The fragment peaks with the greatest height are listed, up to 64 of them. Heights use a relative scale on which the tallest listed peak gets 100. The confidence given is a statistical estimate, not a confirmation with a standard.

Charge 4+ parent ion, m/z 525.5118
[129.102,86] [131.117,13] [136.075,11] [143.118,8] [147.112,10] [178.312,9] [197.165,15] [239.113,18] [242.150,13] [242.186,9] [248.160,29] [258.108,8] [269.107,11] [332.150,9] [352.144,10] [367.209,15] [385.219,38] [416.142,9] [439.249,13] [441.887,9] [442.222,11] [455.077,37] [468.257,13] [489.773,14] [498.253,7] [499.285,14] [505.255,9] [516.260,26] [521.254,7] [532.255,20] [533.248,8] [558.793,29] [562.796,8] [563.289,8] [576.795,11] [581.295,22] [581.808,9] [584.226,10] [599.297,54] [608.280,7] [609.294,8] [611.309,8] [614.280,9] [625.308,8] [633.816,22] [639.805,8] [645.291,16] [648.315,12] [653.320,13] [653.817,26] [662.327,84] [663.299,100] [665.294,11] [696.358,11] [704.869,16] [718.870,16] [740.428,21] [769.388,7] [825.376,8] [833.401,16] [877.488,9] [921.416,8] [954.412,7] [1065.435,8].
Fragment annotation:
mz,ion
129.102,y1-H2O
147.112,y1
239.113,int. HT
242.150,int. LQ
242.186,b2
248.160,y2
258.108,int. QE
332.150,y5 2+
367.209,y3-H2O
385.219,y3
416.142,int. MM[Oxidation]H
439.249,b8 2+
441.887,b12 3+
442.222,b12 3+ M+1
468.257,y4-CH4SO
489.773,b9 2+
499.285,b4
521.254,parent-NH3 4+
532.255,y4
576.795,b10 2+
599.297,y5-CH4SO
625.308,b11-NH3 2+
633.816,b11 2+
645.291,y5-H2O
653.320,b12-H2O 2+
653.817,b12-NH3 2+
662.327,b12 2+
663.299,y5
718.870,b13 2+
740.428,b7
833.401,y7
877.488,b8
Assignment: KLQEAGIHTC[Propionamide]NGLMM[Oxidation]HTK (55%) / KLQEAGIHTC[Propionamide]NGLM[Oxidation]MHTK (45%)
Too few site-determining ions to place the modification firmly.
Neutral mass: 2098.018 Da

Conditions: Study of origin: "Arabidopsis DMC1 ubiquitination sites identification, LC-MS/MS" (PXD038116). Sample details: organism: Arabidopsis thaliana; material: recombinant DMC1 protein purified from Escherichia coli; treatment: in vitro ubiquitination assay. Proteins were digested with trypsin. The mass spectrometer was Orbitrap Fusion Lumos.